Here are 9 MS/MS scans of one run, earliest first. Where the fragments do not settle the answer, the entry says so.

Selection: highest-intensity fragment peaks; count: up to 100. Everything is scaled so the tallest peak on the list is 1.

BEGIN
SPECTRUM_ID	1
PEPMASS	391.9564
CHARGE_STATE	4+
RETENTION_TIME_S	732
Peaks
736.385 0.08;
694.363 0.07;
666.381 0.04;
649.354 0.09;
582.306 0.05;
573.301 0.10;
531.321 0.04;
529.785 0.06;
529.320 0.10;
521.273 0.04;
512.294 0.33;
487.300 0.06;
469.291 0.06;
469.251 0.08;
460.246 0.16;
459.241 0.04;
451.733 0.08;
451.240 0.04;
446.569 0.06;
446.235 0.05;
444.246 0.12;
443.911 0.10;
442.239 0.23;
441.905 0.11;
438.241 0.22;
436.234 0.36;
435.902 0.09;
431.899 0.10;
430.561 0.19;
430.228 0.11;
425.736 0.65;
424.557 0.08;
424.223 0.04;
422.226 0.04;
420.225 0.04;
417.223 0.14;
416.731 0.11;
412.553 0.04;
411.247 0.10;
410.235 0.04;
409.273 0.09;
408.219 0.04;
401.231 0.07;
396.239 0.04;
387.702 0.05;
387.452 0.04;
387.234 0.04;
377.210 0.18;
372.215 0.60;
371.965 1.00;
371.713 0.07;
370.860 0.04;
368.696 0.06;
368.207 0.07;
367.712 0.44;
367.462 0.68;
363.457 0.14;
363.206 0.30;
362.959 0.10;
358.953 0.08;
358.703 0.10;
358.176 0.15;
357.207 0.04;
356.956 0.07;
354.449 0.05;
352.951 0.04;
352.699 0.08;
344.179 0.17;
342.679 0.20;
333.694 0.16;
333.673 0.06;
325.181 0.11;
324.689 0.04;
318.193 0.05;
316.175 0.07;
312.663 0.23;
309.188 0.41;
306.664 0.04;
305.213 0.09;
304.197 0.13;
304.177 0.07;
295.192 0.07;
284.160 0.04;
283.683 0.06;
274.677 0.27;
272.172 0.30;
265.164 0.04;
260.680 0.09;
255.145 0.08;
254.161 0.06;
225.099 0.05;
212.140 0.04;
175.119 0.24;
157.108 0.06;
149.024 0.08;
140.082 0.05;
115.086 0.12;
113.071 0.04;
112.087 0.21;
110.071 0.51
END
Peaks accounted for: 175.119 y1 +R, 272.172 y2 +P, 529.320 y4 +TR, 265.164 y4 2+, 666.381 y5 +H, 333.694 y5 2+, 377.210 y6 2+ +S, 425.736 y7 2+ +P, 284.160 y7 3+, 274.677 b2 2+ +(tmtpro)-SR, 358.176 b3 2+ +S(ph), 157.108 y1-H2O, 254.161 y2-H2O, 255.145 y2-NH3, 411.247 y3-NH3, 512.294 y4-NH3, 649.354 y5-NH3, 324.689 y5-H2O 2+, 325.181 y5-NH3 2+, 736.385 y6-NH3, 368.207 y6-H2O 2+, 368.696 y6-NH3 2+, 416.731 y7-H2O 2+, 417.223 y7-NH3 2+, 460.246 y8-H3PO4 2+, 531.321 b2-NH3, 309.188 b3-H3PO4 2+, 401.231 b5-H3PO4 2+, 367.462 precursor-H3PO4 4+, 387.452 precursor-H2O 4+, 387.702 precursor-NH3 4+, 110.071 imm H, 112.087 imm R-NH3, 305.213 intact tag, 367.712 precursor-H3PO4 4+ iso1
Suggested sequence: (tmtpro)-SRS(ph)PSHTRPR [0.99]
Modifications: a TMTpro tag on the N-terminus and phosphorylation on S3; Formula: C55[13C]7H107N22[15N]2O21P; Organism: Homo sapiens; Measured neutral mass: 1563.796 Da

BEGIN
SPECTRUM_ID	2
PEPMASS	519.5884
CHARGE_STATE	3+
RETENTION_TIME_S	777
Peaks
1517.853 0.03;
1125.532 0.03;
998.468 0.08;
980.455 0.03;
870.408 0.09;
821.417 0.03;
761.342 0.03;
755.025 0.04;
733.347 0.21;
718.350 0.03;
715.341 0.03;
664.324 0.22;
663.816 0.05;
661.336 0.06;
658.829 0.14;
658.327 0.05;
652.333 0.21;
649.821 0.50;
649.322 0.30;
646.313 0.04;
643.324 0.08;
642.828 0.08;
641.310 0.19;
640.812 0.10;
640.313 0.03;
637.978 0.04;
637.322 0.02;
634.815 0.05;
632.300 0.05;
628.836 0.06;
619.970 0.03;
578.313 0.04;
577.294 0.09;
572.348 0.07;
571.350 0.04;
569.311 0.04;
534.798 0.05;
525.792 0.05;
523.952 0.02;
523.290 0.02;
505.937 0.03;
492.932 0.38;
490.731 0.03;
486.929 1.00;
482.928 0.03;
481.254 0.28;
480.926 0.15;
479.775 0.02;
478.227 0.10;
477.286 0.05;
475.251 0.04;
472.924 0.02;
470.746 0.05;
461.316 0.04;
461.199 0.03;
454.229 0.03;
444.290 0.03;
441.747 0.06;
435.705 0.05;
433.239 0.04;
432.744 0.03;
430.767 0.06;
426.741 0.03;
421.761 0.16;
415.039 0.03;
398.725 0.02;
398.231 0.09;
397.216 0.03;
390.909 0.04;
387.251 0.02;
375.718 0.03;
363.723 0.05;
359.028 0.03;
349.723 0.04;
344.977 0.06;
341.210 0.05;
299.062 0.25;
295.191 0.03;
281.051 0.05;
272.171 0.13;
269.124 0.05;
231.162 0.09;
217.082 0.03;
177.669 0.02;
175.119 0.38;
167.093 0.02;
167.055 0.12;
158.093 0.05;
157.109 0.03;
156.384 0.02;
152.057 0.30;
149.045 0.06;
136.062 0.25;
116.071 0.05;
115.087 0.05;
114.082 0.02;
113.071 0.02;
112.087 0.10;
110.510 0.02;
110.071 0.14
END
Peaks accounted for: 175.119 y1 +R, 478.227 y4 +SSE, 577.294 y5 +V, 664.324 y6 +S, 461.316 b1 +(tmtpro)-R, 231.162 b1 2+, 295.191 b2 2+ +Q, 363.723 b3 2+ +H, 980.455 b5 +S(ph)S, 490.731 b5 2+, 157.109 y1-H2O, 158.093 y1-NH3, 461.199 y4-NH3, 646.313 y6-H2O, 733.347 y7-H3PO4, 870.408 y8-H3PO4, 435.705 y8-H3PO4 2+, 998.468 y9-H3PO4, 572.348 b2-NH3, 398.231 b4-H3PO4 2+, 441.747 b5-H3PO4 2+, 534.798 b7-H3PO4 2+, 578.313 b8-H3PO4 2+, 642.828 b9-H3PO4 2+, 486.929 precursor-H3PO4 3+, 110.071 imm H, 112.087 imm R-NH3, 643.324 b9-H3PO4 2+ iso1
Suggested sequence: (tmtpro)-RQHS(ph)SVSSER [0.98]
Modifications: a TMTpro tag on the N-terminus and phosphorylation on S4; Formula: C53[13C]7H103N20[15N]2O24P; Organism: Homo sapiens; Measured neutral mass: 1555.743 Da

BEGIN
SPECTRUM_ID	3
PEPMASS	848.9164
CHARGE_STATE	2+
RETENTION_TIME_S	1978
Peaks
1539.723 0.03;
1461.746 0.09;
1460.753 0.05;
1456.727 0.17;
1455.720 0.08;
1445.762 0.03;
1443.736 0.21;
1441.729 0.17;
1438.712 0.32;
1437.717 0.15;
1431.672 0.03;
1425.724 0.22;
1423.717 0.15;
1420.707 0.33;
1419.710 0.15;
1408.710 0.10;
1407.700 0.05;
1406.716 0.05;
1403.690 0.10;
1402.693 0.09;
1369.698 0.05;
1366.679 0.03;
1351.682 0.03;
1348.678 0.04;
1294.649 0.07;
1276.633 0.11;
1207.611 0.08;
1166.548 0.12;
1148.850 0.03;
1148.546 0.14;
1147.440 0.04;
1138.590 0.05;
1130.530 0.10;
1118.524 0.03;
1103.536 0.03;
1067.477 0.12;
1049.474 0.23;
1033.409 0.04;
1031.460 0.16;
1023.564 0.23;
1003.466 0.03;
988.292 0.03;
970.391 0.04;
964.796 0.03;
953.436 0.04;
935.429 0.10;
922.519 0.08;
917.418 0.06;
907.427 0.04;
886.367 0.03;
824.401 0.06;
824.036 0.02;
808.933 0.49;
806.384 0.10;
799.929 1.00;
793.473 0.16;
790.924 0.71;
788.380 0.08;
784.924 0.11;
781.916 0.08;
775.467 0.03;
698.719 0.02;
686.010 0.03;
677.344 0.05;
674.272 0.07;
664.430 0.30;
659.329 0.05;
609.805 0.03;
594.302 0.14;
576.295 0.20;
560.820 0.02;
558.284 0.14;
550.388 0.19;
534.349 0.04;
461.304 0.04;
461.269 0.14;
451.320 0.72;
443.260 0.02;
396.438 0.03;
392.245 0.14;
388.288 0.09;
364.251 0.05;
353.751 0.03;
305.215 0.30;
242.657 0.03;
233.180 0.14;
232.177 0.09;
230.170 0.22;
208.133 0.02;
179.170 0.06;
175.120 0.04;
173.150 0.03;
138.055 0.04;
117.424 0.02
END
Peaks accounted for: 451.320 y1 +K(tmtpro), 550.388 y2 +V, 664.430 y3 +N, 793.473 y4 +E, 922.519 y5 +E, 1023.564 y6 +T, 1138.590 y7 +D, 392.245 b1 +(tmtpro)-S, 674.272 b3 +S(ph)D, 1033.409 b6 +TEE, 1147.440 b7 +N, 775.467 y4-H2O, 1207.611 y8-H3PO4, 461.269 b2-H3PO4, 576.295 b3-H3PO4, 677.344 b4-H3PO4, 806.384 b5-H3PO4, 935.429 b6-H3PO4, 1049.474 b7-H3PO4, 1148.546 b8-H3PO4, 364.251 a1, 799.929 precursor-H3PO4 2+, 305.215 intact tag
Suggested sequence: (tmtpro)-SS(ph)DTEENVK(tmtpro) [0.99]
Modifications: a TMTpro tag on the N-terminus, phosphorylation on S2 and a TMTpro tag on K9; Formula: C55[13C]14H116N13[15N]4O29P; Organism: Homo sapiens; Measured neutral mass: 1695.818 Da

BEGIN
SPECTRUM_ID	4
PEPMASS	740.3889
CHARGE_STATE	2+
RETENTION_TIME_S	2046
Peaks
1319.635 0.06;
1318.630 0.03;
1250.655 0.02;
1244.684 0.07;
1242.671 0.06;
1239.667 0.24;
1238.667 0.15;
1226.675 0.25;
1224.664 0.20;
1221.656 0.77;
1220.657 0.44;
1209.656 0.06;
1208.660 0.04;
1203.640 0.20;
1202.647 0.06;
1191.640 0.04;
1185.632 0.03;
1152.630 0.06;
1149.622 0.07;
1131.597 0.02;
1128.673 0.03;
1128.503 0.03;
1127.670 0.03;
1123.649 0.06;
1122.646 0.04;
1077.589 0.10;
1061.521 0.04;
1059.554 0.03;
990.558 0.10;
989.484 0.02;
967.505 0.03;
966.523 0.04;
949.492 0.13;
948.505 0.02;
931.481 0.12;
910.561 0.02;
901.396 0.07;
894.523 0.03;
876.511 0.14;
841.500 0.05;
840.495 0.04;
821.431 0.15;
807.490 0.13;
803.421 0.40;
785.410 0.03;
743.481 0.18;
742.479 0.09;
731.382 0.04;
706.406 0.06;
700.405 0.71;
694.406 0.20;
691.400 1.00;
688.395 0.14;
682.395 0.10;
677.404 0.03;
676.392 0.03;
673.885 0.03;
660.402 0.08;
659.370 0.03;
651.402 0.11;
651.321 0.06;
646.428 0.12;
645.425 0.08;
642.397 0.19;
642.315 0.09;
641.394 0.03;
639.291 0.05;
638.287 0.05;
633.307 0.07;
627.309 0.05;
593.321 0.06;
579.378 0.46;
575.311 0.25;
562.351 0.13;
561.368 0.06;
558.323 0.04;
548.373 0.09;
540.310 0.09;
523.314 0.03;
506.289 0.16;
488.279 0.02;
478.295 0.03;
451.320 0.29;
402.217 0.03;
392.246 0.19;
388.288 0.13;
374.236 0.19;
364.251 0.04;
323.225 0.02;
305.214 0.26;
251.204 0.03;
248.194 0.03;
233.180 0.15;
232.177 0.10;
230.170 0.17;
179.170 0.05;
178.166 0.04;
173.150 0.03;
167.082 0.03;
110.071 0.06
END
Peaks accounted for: 451.320 y1 +K(tmtpro), 579.378 y2 +Q, 694.406 y3 +D, 807.490 y4 +L, 392.246 b1 +(tmtpro)-S, 506.289 b2 +N, 901.396 b5 +S(ph)LD, 561.368 y2-H2O, 562.351 y2-NH3, 676.392 y3-H2O, 876.511 y5-H3PO4, 990.558 y6-H3PO4, 488.279 b2-H2O, 575.311 b3-H3PO4, 688.395 b4-H3PO4, 803.421 b5-H3PO4, 931.481 b6-H3PO4, 364.251 a1, 478.295 a2, 691.400 precursor-H3PO4 2+, 731.382 precursor-H2O 2+, 305.214 intact tag
Suggested sequence: (tmtpro)-SNS(ph)LDQK(tmtpro) [0.99]
Modifications: a TMTpro tag on the N-terminus, phosphorylation on S3 and a TMTpro tag on K7; Formula: C47[13C]14H105N12[15N]4O23P; Organism: Homo sapiens; Measured neutral mass: 1478.763 Da

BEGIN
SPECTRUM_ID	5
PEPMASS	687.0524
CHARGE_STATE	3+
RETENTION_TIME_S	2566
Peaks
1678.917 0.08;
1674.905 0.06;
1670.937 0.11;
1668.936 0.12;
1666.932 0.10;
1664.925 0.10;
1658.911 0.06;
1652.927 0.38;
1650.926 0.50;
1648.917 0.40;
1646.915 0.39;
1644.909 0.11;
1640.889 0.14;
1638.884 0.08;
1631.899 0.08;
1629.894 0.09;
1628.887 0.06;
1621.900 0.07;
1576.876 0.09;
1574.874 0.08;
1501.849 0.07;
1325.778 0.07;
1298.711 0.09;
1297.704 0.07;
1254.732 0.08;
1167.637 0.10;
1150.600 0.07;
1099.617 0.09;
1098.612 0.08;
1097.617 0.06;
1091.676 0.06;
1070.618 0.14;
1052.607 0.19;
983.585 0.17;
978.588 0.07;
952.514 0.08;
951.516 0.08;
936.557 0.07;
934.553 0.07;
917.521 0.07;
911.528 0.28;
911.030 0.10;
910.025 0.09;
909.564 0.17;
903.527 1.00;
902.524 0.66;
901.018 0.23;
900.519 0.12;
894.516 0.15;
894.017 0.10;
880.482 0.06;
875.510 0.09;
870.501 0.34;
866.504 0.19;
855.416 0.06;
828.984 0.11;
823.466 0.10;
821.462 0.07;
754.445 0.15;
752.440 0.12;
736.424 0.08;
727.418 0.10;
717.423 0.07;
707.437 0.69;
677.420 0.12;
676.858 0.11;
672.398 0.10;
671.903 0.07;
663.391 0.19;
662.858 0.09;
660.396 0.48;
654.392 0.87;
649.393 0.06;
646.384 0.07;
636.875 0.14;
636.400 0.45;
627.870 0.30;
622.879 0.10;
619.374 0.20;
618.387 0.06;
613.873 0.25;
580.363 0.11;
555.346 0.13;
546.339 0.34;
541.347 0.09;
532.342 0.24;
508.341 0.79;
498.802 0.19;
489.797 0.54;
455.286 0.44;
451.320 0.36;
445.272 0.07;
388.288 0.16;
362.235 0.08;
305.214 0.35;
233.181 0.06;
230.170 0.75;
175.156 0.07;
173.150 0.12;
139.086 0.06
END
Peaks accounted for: 451.320 y1 +K(tmtpro), 508.341 y2 +G, 636.400 y3 +Q, 707.437 y4 +A, 870.501 y5 +Y, 983.585 y6 +L, 362.235 b1 +(tmtpro)-G, 909.564 b3 +K(tmtpro)D, 455.286 b3 2+, 676.858 b6 2+ +S(ph)LY, 618.387 y3-H2O, 619.374 y3-NH3, 1052.607 y7-H3PO4, 1167.637 y8-H3PO4, 978.588 b4-H3PO4, 489.797 b4-H3PO4 2+, 1091.676 b5-H3PO4, 546.339 b5-H3PO4 2+, 1254.732 b6-H3PO4, 627.870 b6-H3PO4 2+, 1325.778 b7-H3PO4, 663.391 b7-H3PO4 2+, 727.418 b8-H3PO4 2+, 654.392 precursor-H3PO4 3+, 305.214 intact tag
Suggested sequence: (tmtpro)-GK(tmtpro)DS(ph)LYAQGK(tmtpro) [0.99]
Modifications: a TMTpro tag on the N-terminus, a TMTpro tag on K2, phosphorylation on S4 and a TMTpro tag on K10; Formula: C70[13C]21H151N16[15N]6O28P; Organism: Homo sapiens; Measured neutral mass: 2058.135 Da

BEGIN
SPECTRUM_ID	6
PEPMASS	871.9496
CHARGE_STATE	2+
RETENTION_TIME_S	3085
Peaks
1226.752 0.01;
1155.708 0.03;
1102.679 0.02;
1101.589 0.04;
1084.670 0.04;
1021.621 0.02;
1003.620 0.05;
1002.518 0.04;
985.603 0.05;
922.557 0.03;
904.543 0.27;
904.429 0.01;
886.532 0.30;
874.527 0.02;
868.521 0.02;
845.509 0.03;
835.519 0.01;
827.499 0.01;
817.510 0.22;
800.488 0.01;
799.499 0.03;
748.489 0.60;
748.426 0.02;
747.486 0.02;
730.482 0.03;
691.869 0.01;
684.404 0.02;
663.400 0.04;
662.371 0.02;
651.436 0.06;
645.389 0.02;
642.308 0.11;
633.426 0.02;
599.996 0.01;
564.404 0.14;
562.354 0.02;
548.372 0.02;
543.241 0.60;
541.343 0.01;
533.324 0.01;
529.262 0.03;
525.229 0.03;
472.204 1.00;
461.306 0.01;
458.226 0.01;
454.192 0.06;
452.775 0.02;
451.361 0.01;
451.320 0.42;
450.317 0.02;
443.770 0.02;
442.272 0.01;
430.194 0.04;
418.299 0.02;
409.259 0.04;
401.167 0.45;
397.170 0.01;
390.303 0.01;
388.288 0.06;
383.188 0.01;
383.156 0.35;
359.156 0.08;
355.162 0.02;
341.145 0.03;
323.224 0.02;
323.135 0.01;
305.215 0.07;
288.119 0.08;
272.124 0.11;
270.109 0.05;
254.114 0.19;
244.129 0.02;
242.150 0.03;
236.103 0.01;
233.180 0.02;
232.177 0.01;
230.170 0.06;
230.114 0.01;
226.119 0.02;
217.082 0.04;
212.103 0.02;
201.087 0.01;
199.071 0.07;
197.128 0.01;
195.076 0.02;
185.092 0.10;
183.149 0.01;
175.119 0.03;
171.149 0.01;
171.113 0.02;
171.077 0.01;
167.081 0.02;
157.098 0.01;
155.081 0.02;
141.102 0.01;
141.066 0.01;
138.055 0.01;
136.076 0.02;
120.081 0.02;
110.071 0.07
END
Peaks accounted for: 451.320 y1 +K(tmtpro), 564.404 y2 +L, 651.436 y3 +S, 748.489 y4 +P, 1002.518 y6 +SS(ph), 1101.589 y7 +V, 185.092 b2 +(ac)-AA, 272.124 b3 +S, 401.167 b4 +E, 472.204 b5 +A, 543.241 b6 +A, 642.308 b7 +V, 633.426 y3-H2O, 730.482 y4-H2O, 817.510 y5-H3PO4, 904.543 y6-H3PO4, 1102.679 y8-H3PO4, 167.081 b2-H2O, 254.114 b3-H2O, 383.156 b4-H2O, 454.192 b5-H2O, 525.229 b6-H2O, 157.098 a2, 244.129 a3, 171.113 internal-AV, 199.071 internal-SE-H2O, 201.087 internal-EA, 217.082 internal-SE, 242.150 internal-AAV, 270.109 internal-ASE-H2O, 288.119 internal-ASE, 359.156 internal-ASEA, 305.215 intact tag
Suggested sequence: (ac)-AASEAAVVSS(ph)PSLK(tmtpro) [0.85]; alternatively (ac)-AASEAAVVS(ph)SPSLK(tmtpro) [0.10]
Modifications: acetylation on the N-terminus, phosphorylation on S10 and a TMTpro tag on K14; Formula: C66[13C]7H125N16[15N]2O28P; Organism: Homo sapiens; Measured neutral mass: 1741.885 Da

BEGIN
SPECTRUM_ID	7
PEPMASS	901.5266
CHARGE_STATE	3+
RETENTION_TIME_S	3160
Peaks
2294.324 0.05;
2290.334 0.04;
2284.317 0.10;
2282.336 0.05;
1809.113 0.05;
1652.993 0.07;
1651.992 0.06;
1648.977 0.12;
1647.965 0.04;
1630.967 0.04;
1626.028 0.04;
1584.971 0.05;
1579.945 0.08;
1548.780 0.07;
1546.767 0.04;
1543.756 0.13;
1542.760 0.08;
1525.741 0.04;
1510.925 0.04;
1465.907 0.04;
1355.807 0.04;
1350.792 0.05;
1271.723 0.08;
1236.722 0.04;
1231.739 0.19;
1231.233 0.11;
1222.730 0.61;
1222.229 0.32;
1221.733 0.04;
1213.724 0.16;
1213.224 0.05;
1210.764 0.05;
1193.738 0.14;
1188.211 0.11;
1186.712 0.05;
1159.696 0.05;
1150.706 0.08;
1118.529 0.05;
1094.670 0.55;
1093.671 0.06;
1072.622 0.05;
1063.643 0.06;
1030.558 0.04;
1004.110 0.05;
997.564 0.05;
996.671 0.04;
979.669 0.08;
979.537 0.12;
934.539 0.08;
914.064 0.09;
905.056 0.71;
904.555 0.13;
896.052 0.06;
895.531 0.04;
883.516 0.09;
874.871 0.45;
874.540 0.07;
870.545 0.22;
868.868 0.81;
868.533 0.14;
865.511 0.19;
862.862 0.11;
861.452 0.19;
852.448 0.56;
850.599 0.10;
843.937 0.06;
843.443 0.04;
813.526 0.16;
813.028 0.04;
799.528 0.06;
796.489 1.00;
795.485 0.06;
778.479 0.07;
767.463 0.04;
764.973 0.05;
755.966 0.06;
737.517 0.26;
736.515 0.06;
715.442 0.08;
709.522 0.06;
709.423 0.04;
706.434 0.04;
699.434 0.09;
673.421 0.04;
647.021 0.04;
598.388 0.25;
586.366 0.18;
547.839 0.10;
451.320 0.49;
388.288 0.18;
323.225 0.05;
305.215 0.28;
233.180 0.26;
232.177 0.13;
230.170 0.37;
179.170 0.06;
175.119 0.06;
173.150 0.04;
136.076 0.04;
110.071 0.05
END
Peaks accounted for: 451.320 y1 +K(tmtpro), 598.388 y2 +F, 699.434 y3 +T, 796.489 y4 +P, 737.517 b1 +(tmtpro)-K(tmtpro), 850.599 b2 +L, 1094.670 b4 +ED, 547.839 b4 2+, 1193.738 b5 +V, 1626.028 b6 +K(tmtpro), 813.526 b6 2+, 870.545 b7 2+ +N, 778.479 y4-H2O, 865.511 y5-H3PO4, 706.434 y7-H3PO4 2+, 1510.925 y8-H3PO4, 755.966 y8-H3PO4 2+, 934.539 y11-H3PO4 2+, 1809.113 b8-H3PO4, 905.056 b8-H3PO4 2+, 1004.110 b10-H3PO4 2+, 709.522 a1, 868.868 precursor-H3PO4 3+, 305.215 intact tag
Suggested sequence: (tmtpro)-K(tmtpro)LEDVK(tmtpro)NS(ph)PTFK(tmtpro) [0.99]
Modifications: a TMTpro tag on the N-terminus, a TMTpro tag on K1, a TMTpro tag on K6, phosphorylation on S8 and a TMTpro tag on K12; Formula: C95[13C]28H205N20[15N]8O35P; Organism: Homo sapiens; Measured neutral mass: 2701.558 Da

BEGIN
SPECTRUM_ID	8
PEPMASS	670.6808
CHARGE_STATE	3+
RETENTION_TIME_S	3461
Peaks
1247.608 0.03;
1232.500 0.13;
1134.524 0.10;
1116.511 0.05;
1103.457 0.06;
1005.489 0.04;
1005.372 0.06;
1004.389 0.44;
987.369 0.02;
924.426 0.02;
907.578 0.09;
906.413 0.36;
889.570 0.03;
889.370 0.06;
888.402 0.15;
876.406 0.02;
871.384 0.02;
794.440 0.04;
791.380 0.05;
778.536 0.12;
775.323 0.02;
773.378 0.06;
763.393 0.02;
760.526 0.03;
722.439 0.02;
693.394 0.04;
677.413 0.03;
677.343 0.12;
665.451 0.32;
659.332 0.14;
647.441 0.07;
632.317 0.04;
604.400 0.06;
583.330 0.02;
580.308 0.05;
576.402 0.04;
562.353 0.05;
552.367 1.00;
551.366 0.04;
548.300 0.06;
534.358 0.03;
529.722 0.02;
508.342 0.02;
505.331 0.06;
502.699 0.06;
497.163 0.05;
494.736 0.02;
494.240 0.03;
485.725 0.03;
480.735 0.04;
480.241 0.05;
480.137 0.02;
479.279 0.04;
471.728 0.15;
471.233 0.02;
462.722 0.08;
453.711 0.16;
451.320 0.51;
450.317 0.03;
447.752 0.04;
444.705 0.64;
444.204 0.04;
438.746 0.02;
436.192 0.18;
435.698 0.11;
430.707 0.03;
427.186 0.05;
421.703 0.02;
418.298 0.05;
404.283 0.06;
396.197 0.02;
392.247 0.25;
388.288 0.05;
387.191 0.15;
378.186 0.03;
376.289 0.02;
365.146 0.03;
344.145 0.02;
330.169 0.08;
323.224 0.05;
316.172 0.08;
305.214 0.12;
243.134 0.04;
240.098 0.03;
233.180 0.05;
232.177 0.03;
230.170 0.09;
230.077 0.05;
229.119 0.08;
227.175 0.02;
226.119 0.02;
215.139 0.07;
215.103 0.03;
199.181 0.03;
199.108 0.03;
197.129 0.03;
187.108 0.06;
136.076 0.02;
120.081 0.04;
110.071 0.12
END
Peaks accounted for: 451.320 y1 +K(tmtpro), 552.367 y2 +T, 665.451 y3 +L, 778.536 y4 +L, 907.578 y5 +E, 392.247 b1 +(tmtpro)-S, 479.279 b2 +S, 775.323 b4 +S(ph)E, 889.370 b5 +N, 1004.389 b6 +D, 1103.457 b7 +V, 1232.500 b8 +E, 534.358 y2-H2O, 647.441 y3-H2O, 760.526 y4-H2O, 889.570 y5-H2O, 548.300 b3-H3PO4, 677.343 b4-H3PO4, 791.380 b5-H3PO4, 906.413 b6-H3PO4, 987.369 b6-NH3, 1005.489 b7-H3PO4, 1134.524 b8-H3PO4, 1247.608 b9-H3PO4, 187.108 internal-DV-CO, 197.129 internal-LT-H2O, 199.181 internal-LL-CO, 215.103 internal-DV, 215.139 internal-LT, 227.175 internal-LL, 229.119 internal-VE, 230.077 internal-ND, 243.134 internal-EL, 344.145 internal-DVE, 305.214 intact tag
Suggested sequence: (tmtpro)-SSS(ph)ENDVELLTK(tmtpro) [0.95]
Modifications: a TMTpro tag on the N-terminus, phosphorylation on S3 and a TMTpro tag on K12; Formula: C70[13C]14H143N16[15N]4O33P; Organism: Homo sapiens; Measured neutral mass: 2009.021 Da

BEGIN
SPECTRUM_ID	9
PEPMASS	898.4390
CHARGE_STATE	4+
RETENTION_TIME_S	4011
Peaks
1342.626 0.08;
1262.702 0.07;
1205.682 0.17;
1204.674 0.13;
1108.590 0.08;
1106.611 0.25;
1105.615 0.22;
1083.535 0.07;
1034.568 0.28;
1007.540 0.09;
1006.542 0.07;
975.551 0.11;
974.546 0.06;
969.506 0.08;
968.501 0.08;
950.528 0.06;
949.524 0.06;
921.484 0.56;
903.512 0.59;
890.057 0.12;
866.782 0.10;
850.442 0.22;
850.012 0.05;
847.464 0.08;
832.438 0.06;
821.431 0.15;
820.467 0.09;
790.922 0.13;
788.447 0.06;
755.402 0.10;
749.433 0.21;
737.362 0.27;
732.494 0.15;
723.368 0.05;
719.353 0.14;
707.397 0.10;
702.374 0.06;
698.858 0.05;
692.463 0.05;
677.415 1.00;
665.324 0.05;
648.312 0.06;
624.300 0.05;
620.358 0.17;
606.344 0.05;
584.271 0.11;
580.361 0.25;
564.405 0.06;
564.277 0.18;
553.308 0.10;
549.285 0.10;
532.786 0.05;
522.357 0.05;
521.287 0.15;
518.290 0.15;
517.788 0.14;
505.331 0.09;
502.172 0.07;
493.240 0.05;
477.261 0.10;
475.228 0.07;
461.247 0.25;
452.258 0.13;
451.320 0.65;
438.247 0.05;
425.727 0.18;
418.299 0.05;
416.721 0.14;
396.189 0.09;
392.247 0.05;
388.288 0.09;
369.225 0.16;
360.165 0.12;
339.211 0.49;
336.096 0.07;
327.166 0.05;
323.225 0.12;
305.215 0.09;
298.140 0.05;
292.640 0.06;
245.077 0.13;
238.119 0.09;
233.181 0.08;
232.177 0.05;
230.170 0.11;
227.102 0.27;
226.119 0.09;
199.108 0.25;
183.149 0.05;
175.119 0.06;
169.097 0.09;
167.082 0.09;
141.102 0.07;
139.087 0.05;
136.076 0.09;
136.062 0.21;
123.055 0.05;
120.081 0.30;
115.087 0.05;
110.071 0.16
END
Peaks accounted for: 451.320 y1 +K(tmtpro), 580.361 y2 +E, 677.415 y3 +P, 339.211 y3 2+, 903.512 y5 +PE, 452.258 y5 2+, 974.546 y6 +A, 549.285 b2 +(tmtpro)-ED, 737.362 b4 +ST, 850.442 b5 +L, 921.484 b6 +A, 1034.568 b7 +L, 1105.615 b8 +A, 1204.674 b9 +V, 788.447 y4-H2O, 719.353 b4-H2O, 832.438 b5-H2O, 521.287 a2, 298.140 internal-APE, 327.166 internal-PSAA, 336.096 internal-PAS(ph), 305.215 intact tag, 1106.611 b8 iso1, 1205.682 b9 iso1
Suggested sequence: (tmtpro)-EDSTLALAVGSES(ph)PLATPAS(ph)PSAAPEPEK(tmtpro) [0.20]; alternatively (tmtpro)-EDSTLALAVGSES(ph)PLAT(ph)PASPSAAPEPEK(tmtpro) [0.20]; alternatively (tmtpro)-EDSTLALAVGSESPLAT(ph)PAS(ph)PSAAPEPEK(tmtpro) [0.15]; alternatively (tmtpro)-EDSTLALAVGS(ph)ES(ph)PLATPASPSAAPEPEK(tmtpro) [0.10]
Measured neutral mass: 3589.727 Da

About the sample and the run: The sample was sourced from Homo sapiens. Sample conditions: strain: HEC-50B; material: cells; time: 12 days culture; extract: phosphopeptides (Fe-NTA enrichment); mixed conditions: wild type and MAPK14 knockout, 2D monolayer and 3D spheroid; fraction: 4. Proteins were digested with trypsin. Fragmentation was carried out by HCD, with Orbitrap Exploris 480 as the instrument.